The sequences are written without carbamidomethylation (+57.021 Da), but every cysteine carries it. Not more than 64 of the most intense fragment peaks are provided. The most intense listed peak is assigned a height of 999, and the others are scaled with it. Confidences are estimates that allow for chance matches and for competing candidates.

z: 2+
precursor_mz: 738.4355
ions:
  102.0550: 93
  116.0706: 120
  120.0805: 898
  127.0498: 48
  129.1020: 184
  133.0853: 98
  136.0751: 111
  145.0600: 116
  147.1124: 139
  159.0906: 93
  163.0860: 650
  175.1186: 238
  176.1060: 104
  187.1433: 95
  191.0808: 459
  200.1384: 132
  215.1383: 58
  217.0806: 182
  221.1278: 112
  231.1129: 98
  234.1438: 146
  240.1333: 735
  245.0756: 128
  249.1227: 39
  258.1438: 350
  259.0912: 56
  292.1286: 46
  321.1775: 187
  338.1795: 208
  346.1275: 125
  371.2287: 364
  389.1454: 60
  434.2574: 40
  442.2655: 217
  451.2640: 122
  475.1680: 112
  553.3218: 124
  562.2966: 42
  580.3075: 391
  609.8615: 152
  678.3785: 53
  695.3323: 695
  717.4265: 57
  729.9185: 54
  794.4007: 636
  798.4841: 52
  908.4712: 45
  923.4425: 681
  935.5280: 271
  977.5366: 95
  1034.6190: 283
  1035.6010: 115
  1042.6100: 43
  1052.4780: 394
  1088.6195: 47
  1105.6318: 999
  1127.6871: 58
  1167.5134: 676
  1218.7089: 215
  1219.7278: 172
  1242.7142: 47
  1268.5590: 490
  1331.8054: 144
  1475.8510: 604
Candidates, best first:
#1 (carb)-TLLAVTRPFISSK (confidence 0.45)
#2 (carb)-TILAVTRPFISSK (confidence 0.45)
Mass alone cannot separate the I and L versions.
Precursor neutral mass: 1474.856 Da
Peak identities under the best match: 120.08 imm(F), 129.10 y1-H2O, 145.06 b1, 147.11 y1, 234.14 y2, 240.13 b2-H2O, 258.14 b2, 321.18 y3, 371.23 b3, 434.26 y4, 442.27 b4, 553.32 y10++, 609.86 y11++, 678.38 y6, 729.92 prec-NH3++, 798.48 b7, 935.53 y8, 1042.61 b9, 1088.62 y10-NH3, 1105.63 y10, 1218.71 y11, 1242.71 b11, 1331.81 y12, 1475.85 prec

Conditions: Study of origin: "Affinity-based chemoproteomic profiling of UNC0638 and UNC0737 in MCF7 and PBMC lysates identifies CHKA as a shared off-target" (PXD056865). Organism of origin: Homo sapiens. Experimental condition: strain: peripheral blood mononuclear cells; material: whole cell lysate; extract: affinity pull-down on immobilised UNC0965 (biotinylated UNC0638). Cleaved with trypsin. The data come from Q Exactive. Charge deconvolution was applied to those fragments whose charge was readable.